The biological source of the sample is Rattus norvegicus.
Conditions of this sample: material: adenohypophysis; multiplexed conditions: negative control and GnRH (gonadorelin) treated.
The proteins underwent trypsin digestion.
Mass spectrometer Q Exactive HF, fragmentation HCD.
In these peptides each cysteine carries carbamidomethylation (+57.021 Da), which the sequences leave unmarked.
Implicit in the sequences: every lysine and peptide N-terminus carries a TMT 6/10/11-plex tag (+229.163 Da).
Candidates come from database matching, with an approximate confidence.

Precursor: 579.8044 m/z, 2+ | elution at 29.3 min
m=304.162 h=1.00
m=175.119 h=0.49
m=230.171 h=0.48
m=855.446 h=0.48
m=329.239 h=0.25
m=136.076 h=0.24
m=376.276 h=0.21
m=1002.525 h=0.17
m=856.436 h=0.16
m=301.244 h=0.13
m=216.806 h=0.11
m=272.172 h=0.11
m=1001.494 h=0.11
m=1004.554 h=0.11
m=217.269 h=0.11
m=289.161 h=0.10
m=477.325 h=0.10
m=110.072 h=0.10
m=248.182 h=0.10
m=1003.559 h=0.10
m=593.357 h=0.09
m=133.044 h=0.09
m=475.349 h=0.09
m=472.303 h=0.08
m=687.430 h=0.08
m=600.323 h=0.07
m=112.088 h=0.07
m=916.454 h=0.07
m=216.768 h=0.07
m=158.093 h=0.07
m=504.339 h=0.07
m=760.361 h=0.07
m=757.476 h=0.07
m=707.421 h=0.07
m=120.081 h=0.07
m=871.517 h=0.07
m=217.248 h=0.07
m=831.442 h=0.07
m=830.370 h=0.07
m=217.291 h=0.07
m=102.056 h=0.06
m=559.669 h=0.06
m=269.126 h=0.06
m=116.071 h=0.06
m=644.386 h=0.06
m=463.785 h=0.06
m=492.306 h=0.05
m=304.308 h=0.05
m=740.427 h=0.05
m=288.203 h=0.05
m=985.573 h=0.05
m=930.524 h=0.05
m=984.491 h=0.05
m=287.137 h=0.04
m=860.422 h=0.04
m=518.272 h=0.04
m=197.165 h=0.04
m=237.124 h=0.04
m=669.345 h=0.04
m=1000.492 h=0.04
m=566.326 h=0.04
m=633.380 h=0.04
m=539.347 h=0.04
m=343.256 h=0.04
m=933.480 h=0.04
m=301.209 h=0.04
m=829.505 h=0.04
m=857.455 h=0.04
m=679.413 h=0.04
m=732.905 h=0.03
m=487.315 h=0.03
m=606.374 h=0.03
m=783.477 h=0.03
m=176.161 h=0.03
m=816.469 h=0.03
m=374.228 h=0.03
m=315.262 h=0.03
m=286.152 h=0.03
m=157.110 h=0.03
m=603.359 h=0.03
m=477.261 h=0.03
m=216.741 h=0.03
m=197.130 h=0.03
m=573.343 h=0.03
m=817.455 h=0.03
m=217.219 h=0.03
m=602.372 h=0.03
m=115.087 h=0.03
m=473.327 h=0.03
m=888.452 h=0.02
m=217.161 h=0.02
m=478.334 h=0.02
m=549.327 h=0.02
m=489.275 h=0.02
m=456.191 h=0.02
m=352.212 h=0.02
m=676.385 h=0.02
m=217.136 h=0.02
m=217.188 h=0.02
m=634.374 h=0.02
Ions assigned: {"y2": 304.162, "y1": 175.119, "intact tag": 230.171, "b5": 855.446, "b1": 329.239, "immonium Y": 136.076, "a1": 301.244, "b3": 593.357, "immonium R-17": 112.088, "y1-17": 158.093, "immonium F": 120.081, "y6": 830.370, "immonium E": 102.056, "b2": 492.306, "b4": 740.427, "b6": 984.491, "y2-17": 287.137, "y2-18": 286.152, "y1-18": 157.110}
Peptide candidates:
  VYTFDER (98%)
Mods: only the fixed ones | Molecular formula: C50[13C]4H80N11[15N]O16 | Matched intensity: 45% | Bonds covered: 6 of 6 | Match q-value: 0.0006 | Precursor neutral mass: 1157.594 Da | Residues the ladder does not order: none